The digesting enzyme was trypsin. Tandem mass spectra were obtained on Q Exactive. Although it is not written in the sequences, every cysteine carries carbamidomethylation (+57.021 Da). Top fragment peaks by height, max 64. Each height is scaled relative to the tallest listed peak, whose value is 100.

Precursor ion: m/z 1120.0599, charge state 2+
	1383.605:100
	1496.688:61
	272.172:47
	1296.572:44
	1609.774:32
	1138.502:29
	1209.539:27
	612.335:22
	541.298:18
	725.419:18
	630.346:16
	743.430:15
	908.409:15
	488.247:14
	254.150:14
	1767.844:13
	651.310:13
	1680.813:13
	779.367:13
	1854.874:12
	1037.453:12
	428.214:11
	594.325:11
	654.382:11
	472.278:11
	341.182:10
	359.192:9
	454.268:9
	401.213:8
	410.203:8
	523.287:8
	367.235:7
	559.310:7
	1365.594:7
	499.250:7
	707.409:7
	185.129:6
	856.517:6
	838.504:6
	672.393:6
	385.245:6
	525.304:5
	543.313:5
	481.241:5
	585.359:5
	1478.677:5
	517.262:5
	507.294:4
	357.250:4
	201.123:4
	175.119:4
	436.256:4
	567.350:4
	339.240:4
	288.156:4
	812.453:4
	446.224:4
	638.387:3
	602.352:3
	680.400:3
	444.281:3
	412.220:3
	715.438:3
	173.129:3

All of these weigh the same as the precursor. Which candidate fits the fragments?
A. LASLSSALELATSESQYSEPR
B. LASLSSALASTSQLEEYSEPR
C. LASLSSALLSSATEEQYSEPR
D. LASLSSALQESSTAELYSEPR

Answer: C, LASLSSALLSSATEEQYSEPR.

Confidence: 0.99
What each peak is: 1383.605 (y12) | 1496.688 (y13) | 272.172 (y2) | 1296.572 (y11) | 1609.774 (y14) | 1138.502 (y9) | 1209.539 (y10) | 612.335 (b7-H2O) | 541.298 (b6-H2O) | 725.419 (b8-H2O) | 630.346 (b7) | 743.430 (b8) | 908.409 (y7) | 488.247 (y4) | 254.150 (b3-H2O) | 1767.844 (y16) | 651.310 (y5) | 1680.813 (y15) | 779.367 (y6) | 1854.874 (y17) | 1037.453 (y8) | 472.278 (b5) | 359.192 (internal ASLS) | 454.268 (b5-H2O) | 401.213 (y3) | 367.235 (b4-H2O) | 559.310 (b6) | 1365.594 (y12-H2O) | 185.129 (b2) | 856.517 (b9) | 838.504 (b9-H2O) | 385.245 (b4) | 1478.677 (y13-H2O) | 357.250 (a4) | 201.123 (internal SL) | 175.119 (y1) | 288.156 (internal SLS) | 602.352 (a7) | 444.281 (a5) | 715.438 (a8) | 173.129 (internal SL-CO)